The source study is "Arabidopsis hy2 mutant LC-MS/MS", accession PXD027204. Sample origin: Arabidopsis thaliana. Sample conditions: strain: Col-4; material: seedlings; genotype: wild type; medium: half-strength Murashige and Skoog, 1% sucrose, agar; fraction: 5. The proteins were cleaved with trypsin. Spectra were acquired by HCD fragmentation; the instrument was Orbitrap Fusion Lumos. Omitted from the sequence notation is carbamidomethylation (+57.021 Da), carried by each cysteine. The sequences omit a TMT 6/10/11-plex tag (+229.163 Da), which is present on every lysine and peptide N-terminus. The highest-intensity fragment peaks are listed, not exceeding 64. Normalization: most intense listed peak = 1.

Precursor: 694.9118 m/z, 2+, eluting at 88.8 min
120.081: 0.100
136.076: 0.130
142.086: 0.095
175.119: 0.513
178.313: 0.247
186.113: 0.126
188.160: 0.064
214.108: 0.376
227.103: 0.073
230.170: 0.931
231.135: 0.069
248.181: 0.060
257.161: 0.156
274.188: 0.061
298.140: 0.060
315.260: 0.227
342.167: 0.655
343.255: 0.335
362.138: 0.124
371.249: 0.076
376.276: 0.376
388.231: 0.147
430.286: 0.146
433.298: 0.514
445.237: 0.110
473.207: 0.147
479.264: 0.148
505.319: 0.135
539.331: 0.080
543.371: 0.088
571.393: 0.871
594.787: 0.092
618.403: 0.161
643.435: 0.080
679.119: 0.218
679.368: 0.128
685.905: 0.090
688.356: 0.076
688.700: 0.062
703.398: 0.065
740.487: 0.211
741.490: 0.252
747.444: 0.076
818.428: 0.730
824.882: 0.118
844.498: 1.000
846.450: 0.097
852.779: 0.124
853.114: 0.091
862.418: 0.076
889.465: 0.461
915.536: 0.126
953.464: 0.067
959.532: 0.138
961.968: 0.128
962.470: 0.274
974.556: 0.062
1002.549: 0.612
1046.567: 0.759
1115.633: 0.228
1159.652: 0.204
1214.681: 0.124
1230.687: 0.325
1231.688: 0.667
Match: ISLCDALIVR (secure)
Modified residues: only the fixed ones
Precursor error: +2.2 ppm
Explained intensity: 43%
Peak labels: y1 175.119 | y2 274.188 | y5 571.393 | y7 846.450 | y8 959.532 | y9 1046.567 | b1 343.255 | b2 430.286 | b3 543.371 | b4 703.398 | b5 818.428 | b6 889.465 | b7 1002.549 | b8 1115.633 | y2-NH3 257.161 | a1 315.260 | a7 974.556 | prec-H2O²⁺ 685.905 | cleaved tag 230.170